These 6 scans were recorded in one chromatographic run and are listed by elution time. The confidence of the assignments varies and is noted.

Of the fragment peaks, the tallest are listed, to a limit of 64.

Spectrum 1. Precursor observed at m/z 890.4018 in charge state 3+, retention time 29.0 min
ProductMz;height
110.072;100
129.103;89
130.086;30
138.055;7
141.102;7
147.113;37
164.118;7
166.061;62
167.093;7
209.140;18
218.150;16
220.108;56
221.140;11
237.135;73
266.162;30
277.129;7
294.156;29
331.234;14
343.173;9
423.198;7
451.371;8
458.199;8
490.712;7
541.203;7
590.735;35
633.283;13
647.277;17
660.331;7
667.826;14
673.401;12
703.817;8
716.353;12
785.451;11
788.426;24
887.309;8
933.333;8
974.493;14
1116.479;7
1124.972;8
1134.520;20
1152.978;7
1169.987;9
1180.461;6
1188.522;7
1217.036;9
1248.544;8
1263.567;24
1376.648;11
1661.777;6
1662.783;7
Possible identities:
1) VHKEC(+57.02)C(+57.02)H(+57.02)GDLLEC(+57.02)ADDRADLAK - 45%
2) VHKE(+57.02)C(+57.02)C(+57.02)HGDLLEC(+57.02)ADDRADLAK - 10%
3) VH(+57.02)KEC(+57.02)C(+57.02)HGDLLEC(+57.02)ADDRADLAK - 5%
4) something else - 40%
The fragments leave the site open.
What each peak is (first sequence): imm H = 110.072; y1-H2O = 129.103; b2 = 237.135; y1 = 147.113; b9^2 = 590.735; y1-NH3 = 130.086; internal HK = 266.162; y7 = 788.426; y11 = 1263.567; y10 = 1134.520; a2 = 209.140; b10^2 = 647.277; y2 = 218.150; y9 = 974.493; y3 = 331.234; y6 = 673.401; y12 = 1376.648; b19^2 = 1169.987; y20^2 = 1217.036; internal DRA = 343.173; internal ADDR = 458.199; b11^2 = 703.817; y15 M+1 = 1662.783; y19^2 = 1152.978; y15 = 1661.777; b9 = 1180.461

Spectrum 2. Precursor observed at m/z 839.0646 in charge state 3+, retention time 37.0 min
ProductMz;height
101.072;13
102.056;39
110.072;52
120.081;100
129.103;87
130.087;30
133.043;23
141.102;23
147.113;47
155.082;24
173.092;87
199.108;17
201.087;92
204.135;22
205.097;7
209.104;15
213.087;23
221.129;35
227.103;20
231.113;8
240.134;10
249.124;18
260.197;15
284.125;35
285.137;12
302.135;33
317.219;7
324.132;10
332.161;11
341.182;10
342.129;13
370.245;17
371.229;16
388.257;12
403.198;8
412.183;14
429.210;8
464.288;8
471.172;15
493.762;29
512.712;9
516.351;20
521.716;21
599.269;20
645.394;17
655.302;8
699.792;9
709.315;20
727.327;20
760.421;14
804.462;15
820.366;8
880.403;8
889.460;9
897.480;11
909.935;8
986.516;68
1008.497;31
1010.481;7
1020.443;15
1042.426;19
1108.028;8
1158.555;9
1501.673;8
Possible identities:
1) AETFTFHADIC(+57.02)TLPEDEKQIK and a sodium ion in place of a proton (+21.982 Da), position not fixed by the fragments - 90%
What each peak is: imm F = 120.081; b2 = 201.087; a2 = 173.092; y1-H2O = 129.103; y8 = 986.516; imm H = 110.072; y1 = 147.113; imm E = 102.056; b3-H2O = 284.125; internal TF-CO = 221.129; b3 = 302.135; y1-NH3 = 130.087; y8^2 = 493.762; imm C(cam) = 133.043; b9^2 = 521.716; internal PEDEK = 599.269; internal PEDEKQ = 727.327; y4 = 516.351; internal PE = 227.103; b9 = 1042.426; internal TF = 249.124; internal PE-CO = 199.108; y5 = 645.394; y3-H2O = 370.245; y3-NH3 = 371.229; y2 = 260.197; internal HA = 209.104; internal PEDE = 471.172; y6 = 760.421; internal PED = 342.129; imm Q = 101.072; y3 = 388.257; internal FH = 285.137; b12-H2O^2 = 699.792; y7 = 889.460; b9-H2O^2 = 512.712; internal TF-H2O = 231.113; y15^2 = 909.935

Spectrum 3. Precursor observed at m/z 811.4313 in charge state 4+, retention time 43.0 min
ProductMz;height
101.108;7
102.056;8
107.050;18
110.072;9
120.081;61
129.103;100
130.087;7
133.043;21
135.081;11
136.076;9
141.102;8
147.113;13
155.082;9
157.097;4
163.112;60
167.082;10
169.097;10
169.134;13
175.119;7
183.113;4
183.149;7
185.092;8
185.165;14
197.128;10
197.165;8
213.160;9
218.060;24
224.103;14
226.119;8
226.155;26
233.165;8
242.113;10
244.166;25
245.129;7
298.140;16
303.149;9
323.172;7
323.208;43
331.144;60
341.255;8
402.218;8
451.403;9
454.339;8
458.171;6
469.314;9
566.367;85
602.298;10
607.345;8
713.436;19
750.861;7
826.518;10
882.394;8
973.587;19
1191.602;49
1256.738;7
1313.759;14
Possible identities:
1) KIVIKEC(+57.02)N(+0.98)GC(+57.02)PAEC(+57.02)LGVGPSVFIFPPKPK - 55%
2) KIVIKEC(+57.02)NGC(+57.02)PAEC(+57.02)LGVGPSVFIFPPKPK as its M+1 isotope - 35%
Deamidation and a 13C precursor both add about 1 Da.
What each peak is (first sequence): y1-H2O = 129.103; y5 = 566.367; imm F = 120.081; internal C(+57.02)LG = 331.144; internal PPK = 323.208; y2-H2O = 226.155; y2 = 244.166; imm C(cam) = 133.043; y6 = 713.436; y8 = 973.587; internal PAE = 298.140; internal GPS-H2O = 224.103; y12 = 1313.759; y1 = 147.113; b10^2 = 602.298; y7 = 826.518; internal GPS = 242.113; y4 = 469.314; imm E = 102.056; b3 = 341.255; b4 = 454.339; y11 = 1256.738; b13^2 = 750.861; a1 = 101.108; y1-NH3 = 130.087; internal C(+57.02)PAE = 458.171

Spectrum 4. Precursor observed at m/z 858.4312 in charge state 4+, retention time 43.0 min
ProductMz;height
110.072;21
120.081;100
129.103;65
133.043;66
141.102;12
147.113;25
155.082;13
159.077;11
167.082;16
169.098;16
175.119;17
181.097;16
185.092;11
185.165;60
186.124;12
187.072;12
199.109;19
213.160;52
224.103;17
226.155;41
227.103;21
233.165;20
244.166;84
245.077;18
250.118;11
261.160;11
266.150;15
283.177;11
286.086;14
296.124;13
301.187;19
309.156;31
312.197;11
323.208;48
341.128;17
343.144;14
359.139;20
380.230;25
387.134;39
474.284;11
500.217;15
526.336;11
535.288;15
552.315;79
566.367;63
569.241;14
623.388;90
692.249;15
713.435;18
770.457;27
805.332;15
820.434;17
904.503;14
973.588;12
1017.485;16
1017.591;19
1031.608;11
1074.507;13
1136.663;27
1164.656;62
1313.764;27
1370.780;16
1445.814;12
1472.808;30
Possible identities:
1) IVIKEC(+57.02)GGC(+57.02)PTC(+57.02)PEC(+57.02)LSVGPSVFIFPPK(+57.02)PK - 35%
2) something else - 65%
What each peak is: imm F = 120.081; y5 = 623.388; y2 = 244.166; imm C(cam) = 133.043; y1-H2O = 129.103; a2 = 185.165; b2 = 213.160; y2-H2O = 226.155; internal C(+57.02)PE = 387.134; y11 = 1313.764; y6 = 770.457; internal PPK(+57.02) = 380.230; y1 = 147.113; internal C(+57.02)PT = 359.139; internal C(+57.02)PT-H2O = 341.128; b9 = 1017.485; y12 = 1370.780; internal PEC(+57.02)L = 500.217; y4 = 526.336; y5^2 = 312.197

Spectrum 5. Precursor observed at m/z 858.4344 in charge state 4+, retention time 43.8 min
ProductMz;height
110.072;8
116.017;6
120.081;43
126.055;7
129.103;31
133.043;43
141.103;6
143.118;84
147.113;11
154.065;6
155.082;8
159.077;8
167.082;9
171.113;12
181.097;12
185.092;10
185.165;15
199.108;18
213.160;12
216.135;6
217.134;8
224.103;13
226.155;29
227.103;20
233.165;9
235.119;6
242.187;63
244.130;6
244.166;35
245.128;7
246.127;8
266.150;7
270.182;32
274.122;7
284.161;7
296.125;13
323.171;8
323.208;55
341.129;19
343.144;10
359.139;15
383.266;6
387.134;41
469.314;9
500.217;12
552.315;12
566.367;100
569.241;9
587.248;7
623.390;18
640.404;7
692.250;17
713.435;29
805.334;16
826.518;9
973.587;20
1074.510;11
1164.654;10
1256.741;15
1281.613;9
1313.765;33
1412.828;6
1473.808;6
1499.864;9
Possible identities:
1) (+57.02)-IVIKEC(+57.02)GGC(+57.02)PTC(+57.02)PEC(+57.02)LSVGPSVFIFPPKPK - 85%
2) something else - 15%
Modified residues: carbamidomethylation on the N-terminus, carbamidomethylation on C6, carbamidomethylation on C9, carbamidomethylation on C12 and carbamidomethylation on C15; Elemental formula: C153H244N38O43S4; Error: +3.7 ppm; Cleavages seen: 16 of 29; Residues the ladder does not order: K4-E5, C6-C9, P10-L16, P20-V22, P27-K28
What each peak is: y5 = 566.367; a1 = 143.118; a2 = 242.187; internal PPK = 323.208; imm C(cam) = 133.043; imm F = 120.081; internal C(+57.02)PE = 387.134; y2 = 244.166; y12 = 1313.765; b2 = 270.182; y1-H2O = 129.103; y6 = 713.435; y2-H2O = 226.155; internal PE = 227.103; y8 = 973.587; internal C(+57.02)PT-H2O = 341.129; internal PT = 199.108; y11 = 1256.741; internal VI-CO = 185.165; internal C(+57.02)PT = 359.139; b1 = 171.113; internal PEC(+57.02)L = 500.217; internal PT-H2O = 181.097; internal VI = 213.160; y1 = 147.113; b9 = 1074.510; internal PS = 185.092; y4 = 469.314; y7 = 826.518; y14 = 1499.864; internal PS-H2O = 167.082; internal FP-CO = 217.134; internal C(+57.02)L-CO = 246.127; internal GP = 155.082; internal PSV = 284.161; b5 = 640.404; internal C(+57.02)L = 274.122; internal PSV-H2O = 266.150; internal PEC(+57.02)LS = 587.248; internal FP = 245.128; b3 = 383.266; internal SVG = 244.130; y13 = 1412.828

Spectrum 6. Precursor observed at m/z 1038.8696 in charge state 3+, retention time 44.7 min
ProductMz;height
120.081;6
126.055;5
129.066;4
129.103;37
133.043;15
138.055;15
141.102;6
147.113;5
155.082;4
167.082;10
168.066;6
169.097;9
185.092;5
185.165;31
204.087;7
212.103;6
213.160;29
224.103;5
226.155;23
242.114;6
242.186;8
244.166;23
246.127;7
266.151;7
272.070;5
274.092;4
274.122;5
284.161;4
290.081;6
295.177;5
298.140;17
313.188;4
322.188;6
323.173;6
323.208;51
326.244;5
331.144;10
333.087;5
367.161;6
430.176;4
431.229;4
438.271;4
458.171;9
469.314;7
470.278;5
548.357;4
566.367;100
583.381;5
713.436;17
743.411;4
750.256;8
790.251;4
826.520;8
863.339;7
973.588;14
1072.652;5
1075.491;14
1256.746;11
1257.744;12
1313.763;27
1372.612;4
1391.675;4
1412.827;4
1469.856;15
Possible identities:
1) IVIKEC(+57.02)N(+0.98)GC(+57.02)PAEC(+57.02)LGVGPSVFIFPPKPK - 90%
Modified residues: carbamidomethylation on C6, deamidation on N7, carbamidomethylation on C9 and carbamidomethylation on C13; Elemental formula: C141H224N34O39S3; Error: +3.8 ppm; Cleavages seen: 18 of 27; Residues the ladder does not order: I1-V2, K4-E5, N7-C9, P10-E12, C13-L14, P18-S19, P25-K26
What each peak is: y5 = 566.367; internal PPK = 323.208; y1-H2O = 129.103; a2 = 185.165; b2 = 213.160; y12 = 1313.763; y2-H2O = 226.155; y2 = 244.166; y6 = 713.436; internal PAE = 298.140; imm C(cam) = 133.043; y14 = 1469.856; b9 = 1075.491; y8 = 973.588; y11 M+1 = 1257.744; y11 = 1256.746; internal C(+57.02)LG = 331.144; internal PS-H2O = 167.082; internal C(+57.02)PAE = 458.171; internal PA = 169.097; internal IK = 242.186; y7 = 826.520; y4 = 469.314; internal PSV-H2O = 266.151; internal C(+57.02)L-CO = 246.127; internal PA-CO = 141.102; imm F = 120.081; internal EC(+57.02) = 290.081; internal GPS = 242.114; internal GPS-H2O = 224.103; y1 = 147.113; internal C(+57.02)L = 274.122; internal PS = 185.092; internal FPPK = 470.278; internal C(+57.02)N(+0.98)G = 333.087; y9 = 1072.652; internal EC(+57.02)-H2O = 272.070; b5 = 583.381; b3 = 326.244; y13 = 1412.827; internal PSV = 284.161; b12 = 1372.612; internal PSVF = 431.229; internal GP = 155.082; b6 = 743.411

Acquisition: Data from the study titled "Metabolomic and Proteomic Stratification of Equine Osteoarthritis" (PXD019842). The material is from Equus caballus. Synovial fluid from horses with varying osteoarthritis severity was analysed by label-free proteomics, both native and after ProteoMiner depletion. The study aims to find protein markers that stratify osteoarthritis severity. Conditions of this sample: material: synovial fluid; extract: native (no depletion). Digestion protease: trypsin. Measured on Q Exactive.